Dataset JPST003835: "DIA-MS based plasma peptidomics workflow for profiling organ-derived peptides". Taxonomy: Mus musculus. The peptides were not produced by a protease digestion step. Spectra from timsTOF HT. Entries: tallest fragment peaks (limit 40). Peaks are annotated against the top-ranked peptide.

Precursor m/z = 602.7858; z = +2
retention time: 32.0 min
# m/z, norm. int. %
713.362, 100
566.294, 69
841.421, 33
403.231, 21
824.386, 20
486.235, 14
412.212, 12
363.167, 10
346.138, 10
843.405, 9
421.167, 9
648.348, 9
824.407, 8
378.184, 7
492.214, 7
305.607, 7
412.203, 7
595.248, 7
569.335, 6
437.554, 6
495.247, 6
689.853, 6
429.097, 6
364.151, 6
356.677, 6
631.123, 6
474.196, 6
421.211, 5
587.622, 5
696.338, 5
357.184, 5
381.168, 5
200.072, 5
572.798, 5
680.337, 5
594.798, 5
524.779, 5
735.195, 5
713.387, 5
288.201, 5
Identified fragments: 288.20 (y2 +RL); 403.23 (y3 +D); 566.29 (y4 +Y); 713.36 (y5 +F); 357.18 (y5(2+)); 841.42 (y6 +Q); 421.21 (y6(2+)); 364.15 (b3 +ESF); 492.21 (b4 +Q); 696.34 (y5-17); 412.21 (y6-18(2+)); 486.24 (y7-17(2+)); 346.14 (b3-18); 474.20 (b4-18); 363.17 (internal SFQ)
Top candidate: ESFQFYDRL, 0.99
Modified residues: none; Molecular formula: C56H77N13O17; Monoisotopic mass: 1203.5560 Da; Mass error: +0.8 ppm; Bond coverage: 5 of 8; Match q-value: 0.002; Protein: General transcription factor 3C polypeptide 1 (Gtf3c1, Q8K284); Protein's organism: Mus musculus; Measured neutral mass: 1203.557 Da